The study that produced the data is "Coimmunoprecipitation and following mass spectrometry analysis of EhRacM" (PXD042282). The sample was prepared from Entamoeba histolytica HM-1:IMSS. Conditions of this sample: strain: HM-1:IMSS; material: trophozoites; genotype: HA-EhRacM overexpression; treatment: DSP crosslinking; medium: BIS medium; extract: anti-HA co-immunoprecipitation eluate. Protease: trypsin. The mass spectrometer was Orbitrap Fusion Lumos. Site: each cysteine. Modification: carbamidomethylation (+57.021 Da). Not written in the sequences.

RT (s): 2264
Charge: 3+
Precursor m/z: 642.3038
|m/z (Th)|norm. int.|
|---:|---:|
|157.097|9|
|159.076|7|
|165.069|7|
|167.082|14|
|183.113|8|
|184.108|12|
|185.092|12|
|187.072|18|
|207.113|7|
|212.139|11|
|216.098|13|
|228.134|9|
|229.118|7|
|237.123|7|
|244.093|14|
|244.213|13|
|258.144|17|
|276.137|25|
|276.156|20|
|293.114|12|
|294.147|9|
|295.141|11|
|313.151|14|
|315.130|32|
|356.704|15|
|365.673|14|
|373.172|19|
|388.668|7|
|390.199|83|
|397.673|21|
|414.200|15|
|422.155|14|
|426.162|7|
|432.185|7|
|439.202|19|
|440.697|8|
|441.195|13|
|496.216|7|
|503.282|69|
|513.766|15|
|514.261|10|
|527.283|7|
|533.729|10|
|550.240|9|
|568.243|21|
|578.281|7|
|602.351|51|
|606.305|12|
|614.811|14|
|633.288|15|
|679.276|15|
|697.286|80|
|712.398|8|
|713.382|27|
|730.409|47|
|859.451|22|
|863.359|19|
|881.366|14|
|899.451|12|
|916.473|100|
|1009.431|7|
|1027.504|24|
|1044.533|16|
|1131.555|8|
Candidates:
* M[Oxidation]KYEEPSQGEQVINEK, probability 99%
PTMs: oxidation on M1 | Precursor mass error: +0.6 ppm | Cleavages seen: 13 of 15 | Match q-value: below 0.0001 | Protein match: H(+)-transporting two-sector ATPase (EHI_043010, A0A8U0WNY3) | Residues: 575-590 | Observed mass: 1923.890 Da
Annotated peaks: y2 276.156, y3 390.199, y4 503.282, y5 602.351, y6 730.409, y7 859.451, y8 916.473, y9 1044.533, y10 1131.555, y11^2+ 614.811, b2 276.137, b3 439.202, b4 568.243, b5 697.286, b6^2+ 397.673, b7 881.366, b8 1009.431, b9^2+ 533.729, y2-H2O 258.144, y3-NH3 373.172, y6-H2O 712.398, y6-NH3 713.382, y6-H2O^2+ 356.704, y8-NH3 899.451, y9-NH3 1027.504, y9-H2O^2+ 513.766, y9-NH3^2+ 514.261, y11-NH3^2+ 606.305, b2-CH4SO 212.139, b5-CH4SO 633.288, b5-H2O 679.276, b6-H2O^2+ 388.668, b7-H2O 863.359, b7-H2O^2+ 432.185, b8-H2O^2+ 496.216, int(PS-CO) 157.097, int(GE-CO) 159.076, int(PS-H2O) 167.082, int(PS) 185.092, int(GE) 187.072, int(SQ) 216.098, int(QV) 228.134, int(NE) 244.093, int(YE) 293.114, int(PSQ-H2O) 295.141, int(PSQ) 313.151, int(QGE) 315.130, int(GEQV) 414.200, int(YEE) 422.155